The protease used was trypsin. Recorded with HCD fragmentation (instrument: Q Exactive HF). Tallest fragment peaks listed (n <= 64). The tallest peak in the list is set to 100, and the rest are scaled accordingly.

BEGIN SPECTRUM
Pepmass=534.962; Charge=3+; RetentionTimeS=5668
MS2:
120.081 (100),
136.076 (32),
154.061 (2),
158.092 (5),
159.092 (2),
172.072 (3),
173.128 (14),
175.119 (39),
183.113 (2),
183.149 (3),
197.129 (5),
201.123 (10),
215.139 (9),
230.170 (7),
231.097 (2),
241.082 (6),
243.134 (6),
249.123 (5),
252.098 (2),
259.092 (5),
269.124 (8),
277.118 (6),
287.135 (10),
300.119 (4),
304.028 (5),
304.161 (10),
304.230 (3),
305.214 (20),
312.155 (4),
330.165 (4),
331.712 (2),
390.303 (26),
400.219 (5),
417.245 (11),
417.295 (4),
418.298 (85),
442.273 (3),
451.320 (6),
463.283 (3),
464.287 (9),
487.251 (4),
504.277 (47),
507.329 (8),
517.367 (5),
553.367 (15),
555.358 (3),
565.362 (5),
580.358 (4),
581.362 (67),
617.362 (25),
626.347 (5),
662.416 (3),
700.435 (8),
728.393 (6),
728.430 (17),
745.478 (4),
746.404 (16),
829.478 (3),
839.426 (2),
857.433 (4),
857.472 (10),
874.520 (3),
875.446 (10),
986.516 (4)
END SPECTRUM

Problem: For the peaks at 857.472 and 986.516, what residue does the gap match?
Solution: The difference is 129.044, which corresponds to glutamate (E), residue mass 129.043.

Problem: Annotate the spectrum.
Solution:
175.119  y1
304.161  y2
417.245  y3
504.277  y4
617.362  y5
746.404  y6
875.446  y7
418.298  b1
581.362  b2
728.430  b3
857.472  b4
986.516  b5
158.092  y1-NH3
287.135  y2-NH3
400.219  y3-NH3
487.251  y4-NH3
728.393  y6-H2O
857.433  y7-H2O
390.303  a1
553.367  a2
700.435  a3
829.478  a4
173.128  int LS-CO
183.113  int LS-H2O
201.123  int LS
215.139  int EL-CO
231.097  int EE-CO
241.082  int EE-H2O
243.134  int EL
249.123  int FE-CO
259.092  int EE
277.118  int FE
312.155  int ELS-H2O
330.165  int ELS
120.081  imm F
136.076  imm Y
305.214  intact tag

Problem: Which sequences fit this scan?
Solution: {"(tmtpro)-LYFEELSLER": 0.99}

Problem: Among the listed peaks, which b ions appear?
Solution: b1, b2, b3, b4 and b5.

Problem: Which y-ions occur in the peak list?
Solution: y1, y2, y3, y4, y5, y6 and y7.

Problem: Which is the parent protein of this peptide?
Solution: Carbamoyl-phosphate synthase [ammonia], mitochondrial (Cps1, P07756), residues 1030 to 1039.